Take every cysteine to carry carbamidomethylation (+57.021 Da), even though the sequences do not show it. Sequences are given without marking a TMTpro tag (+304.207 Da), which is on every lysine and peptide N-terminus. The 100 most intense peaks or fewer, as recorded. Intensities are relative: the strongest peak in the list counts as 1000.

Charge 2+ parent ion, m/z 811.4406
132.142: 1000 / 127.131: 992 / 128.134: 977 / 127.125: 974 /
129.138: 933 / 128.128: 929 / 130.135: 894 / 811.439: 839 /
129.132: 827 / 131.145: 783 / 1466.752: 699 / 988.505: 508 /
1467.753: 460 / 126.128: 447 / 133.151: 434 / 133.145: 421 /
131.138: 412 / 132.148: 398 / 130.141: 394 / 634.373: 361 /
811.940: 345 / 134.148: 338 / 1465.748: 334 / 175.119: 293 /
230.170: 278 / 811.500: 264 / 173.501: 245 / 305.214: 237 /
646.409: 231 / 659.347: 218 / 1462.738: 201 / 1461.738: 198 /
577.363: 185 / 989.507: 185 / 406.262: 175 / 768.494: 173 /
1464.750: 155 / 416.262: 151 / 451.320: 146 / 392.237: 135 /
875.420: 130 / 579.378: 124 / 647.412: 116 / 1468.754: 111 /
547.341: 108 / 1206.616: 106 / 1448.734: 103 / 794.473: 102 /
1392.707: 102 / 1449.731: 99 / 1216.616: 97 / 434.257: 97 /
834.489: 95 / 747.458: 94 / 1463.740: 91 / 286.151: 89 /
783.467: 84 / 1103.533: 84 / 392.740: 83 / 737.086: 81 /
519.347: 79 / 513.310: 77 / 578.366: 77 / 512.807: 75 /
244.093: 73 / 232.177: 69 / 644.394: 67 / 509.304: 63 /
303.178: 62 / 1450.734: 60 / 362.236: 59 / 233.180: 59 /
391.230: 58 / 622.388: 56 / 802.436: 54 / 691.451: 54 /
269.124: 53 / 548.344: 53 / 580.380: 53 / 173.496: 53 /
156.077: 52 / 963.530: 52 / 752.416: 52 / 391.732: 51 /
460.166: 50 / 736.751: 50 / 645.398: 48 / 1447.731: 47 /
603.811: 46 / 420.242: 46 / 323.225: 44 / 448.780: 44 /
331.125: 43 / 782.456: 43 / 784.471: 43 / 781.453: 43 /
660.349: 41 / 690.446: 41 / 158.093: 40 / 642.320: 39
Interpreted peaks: 175.119 (y1 +R) | 303.178 (y2 +Q) | 416.262 (y3 +I) | 659.347 (y5 +NE) | 875.420 (y7 +SE) | 988.505 (y8 +I) | 1103.533 (y9 +D) | 1216.616 (y10 +L) | 406.262 (b1 +T) | 519.347 (b2 +L) | 634.373 (b3 +D) | 747.458 (b4 +I) | 834.489 (b5 +S) | 963.530 (b6 +E) | 1206.616 (b8 +NE) | 158.093 (y1-NH3) | 286.151 (y2-NH3) | 642.320 (y5-NH3) | 802.436 (parent-H2O²⁺) | 811.439 (parent²⁺) | 331.125 (internal SEN) | 460.166 (internal SENE) | 305.214 (whole tag) | 126.128 (reporter) | 127.125 (reporter) | 127.131 (reporter) | 128.128 (reporter) | 128.134 (reporter) | 129.132 (reporter) | 129.138 (reporter) | 130.135 (reporter) | 130.141 (reporter) | 131.138 (reporter) | 131.145 (reporter) | 132.142 (reporter) | 132.148 (reporter) | 133.145 (reporter) | 133.151 (reporter) | 134.148 (reporter) | 660.349 (y5 iso1) | 811.940 (parent²⁺ iso1) | 989.507 (y8 iso1)
Best match: TLDISENEIQR
Assignment confidence: 99%
Modifications: only the fixed ones; Molecular formula: C62[13C]7H117N17[15N]2O25; Theoretical neutral mass: 1620.8644 Da; Share of listed intensity explained: 70%; Bond coverage: 9 of 10; Precursor neutral mass: 1620.867 Da; Stretches of unproven order: N7-E8

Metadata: Species: Rattus norvegicus. Conditions of this sample: material: whole brain. The peptides result from digestion with trypsin. For these measurements the instrument was Orbitrap Fusion and fragmentation was done by HCD.